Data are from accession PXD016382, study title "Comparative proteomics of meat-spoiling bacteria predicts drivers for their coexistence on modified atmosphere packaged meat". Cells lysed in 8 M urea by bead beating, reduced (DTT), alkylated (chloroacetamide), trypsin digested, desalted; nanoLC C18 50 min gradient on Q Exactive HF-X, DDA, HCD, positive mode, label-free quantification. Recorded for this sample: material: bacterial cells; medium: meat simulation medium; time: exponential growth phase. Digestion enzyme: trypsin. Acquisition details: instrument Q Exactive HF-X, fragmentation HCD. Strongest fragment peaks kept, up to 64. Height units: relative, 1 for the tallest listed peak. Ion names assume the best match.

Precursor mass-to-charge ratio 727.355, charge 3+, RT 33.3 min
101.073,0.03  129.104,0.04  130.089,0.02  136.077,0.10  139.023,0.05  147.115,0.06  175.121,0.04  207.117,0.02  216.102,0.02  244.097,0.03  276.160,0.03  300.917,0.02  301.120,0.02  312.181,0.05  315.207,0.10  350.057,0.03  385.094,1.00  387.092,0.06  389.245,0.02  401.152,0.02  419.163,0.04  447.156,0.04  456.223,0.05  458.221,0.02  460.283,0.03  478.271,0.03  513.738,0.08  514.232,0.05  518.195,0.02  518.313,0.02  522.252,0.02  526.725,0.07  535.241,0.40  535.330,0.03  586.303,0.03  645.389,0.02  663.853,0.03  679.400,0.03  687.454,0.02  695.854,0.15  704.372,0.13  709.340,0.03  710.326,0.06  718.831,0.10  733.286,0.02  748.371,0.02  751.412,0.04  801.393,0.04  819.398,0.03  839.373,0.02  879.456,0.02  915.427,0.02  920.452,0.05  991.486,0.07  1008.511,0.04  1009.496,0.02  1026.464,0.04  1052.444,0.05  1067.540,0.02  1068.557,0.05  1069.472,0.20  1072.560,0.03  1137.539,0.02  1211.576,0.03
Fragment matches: 136.077 imm Y, 513.738 b10-NH3 2+, 991.486 y8-NH3, 147.115 y1, 129.104 y1-H2O, 801.393 b8, 751.412 y6, 1026.464 b10-NH3, 1008.511 y8, 586.303 b6, 460.283 y4, 276.160 y2, 101.073 imm Q, 1137.539 y9, 915.427 b9, 879.456 y7, 522.252 b10 2+, 130.089 y1-NH3, 389.245 y3, 458.221 b9 2+
Suggested sequence: GGDRVTSQNQEEQYQALEK (high)
Formula: C89H142N28O36
Explained intensity: 19%
Bond coverage: 11 of 18
Residues the ladder does not order: G1-T6, S7-Q8, Y14-Q15